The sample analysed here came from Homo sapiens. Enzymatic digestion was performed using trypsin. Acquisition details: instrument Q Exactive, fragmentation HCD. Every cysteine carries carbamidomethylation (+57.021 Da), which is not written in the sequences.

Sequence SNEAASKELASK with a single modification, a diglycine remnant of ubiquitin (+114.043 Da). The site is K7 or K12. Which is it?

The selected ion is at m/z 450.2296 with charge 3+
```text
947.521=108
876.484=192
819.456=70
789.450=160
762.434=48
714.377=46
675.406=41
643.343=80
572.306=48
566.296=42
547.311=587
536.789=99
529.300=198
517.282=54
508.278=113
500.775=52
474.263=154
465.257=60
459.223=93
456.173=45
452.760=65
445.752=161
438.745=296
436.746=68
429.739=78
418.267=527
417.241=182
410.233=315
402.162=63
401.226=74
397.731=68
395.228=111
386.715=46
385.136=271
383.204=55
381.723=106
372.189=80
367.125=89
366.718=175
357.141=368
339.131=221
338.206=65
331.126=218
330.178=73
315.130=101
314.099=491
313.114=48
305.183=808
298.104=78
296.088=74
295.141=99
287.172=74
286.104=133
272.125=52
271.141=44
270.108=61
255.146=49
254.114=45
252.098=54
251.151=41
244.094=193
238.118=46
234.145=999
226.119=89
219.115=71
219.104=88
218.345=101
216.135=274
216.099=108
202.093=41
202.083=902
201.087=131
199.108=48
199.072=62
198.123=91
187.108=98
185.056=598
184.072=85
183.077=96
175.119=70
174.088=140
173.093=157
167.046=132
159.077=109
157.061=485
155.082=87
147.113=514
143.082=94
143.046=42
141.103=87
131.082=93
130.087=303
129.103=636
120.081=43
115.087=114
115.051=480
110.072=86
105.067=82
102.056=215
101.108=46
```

Modification at K7 explains y2 at 234.145, y3 at 305.183 and y5 at 547.311; modification at K12 does not. The modified residue is K7: SNEAASK(gg)ELASK.

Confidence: confident, 99%
Explained peaks:
101.108,imm(K)
102.056,imm(E)
115.087,int. AA-28
129.103,y1-18
130.087,y1-17
131.082,int. AS-28
143.082,int. AA
147.113,y1
159.077,int. AS
173.093,int. EA-28
174.088,a2
183.077,int. EA-18
184.072,b2-18
185.056,b2-17
201.087,int. EA
202.083,b2
216.099,int. NE-28
216.135,y2-18
234.145,y2
244.094,int. NE
254.114,int. EAA-18
272.125,int. EAA
287.172,y3-18
305.183,y3
313.114,b3-18
314.099,b3-17
315.130,int. NEA
330.178,int. SK(gg)
331.126,b3
372.189,int. K(gg)E
383.204,y10(3+)
385.136,b4-17
386.715,y6-17(2+)
395.228,y6(2+)
402.162,b4
418.267,y4
429.739,y7-18(2+)
438.745,y7(2+)
456.173,b5-17
459.223,int. SK(gg)E
465.257,y8-18(2+)
474.263,y8(2+)
500.775,y9-18(2+)
529.300,y5-18
547.311,y5
572.306,int. SK(gg)EL
789.450,y6
876.484,y7
947.521,y8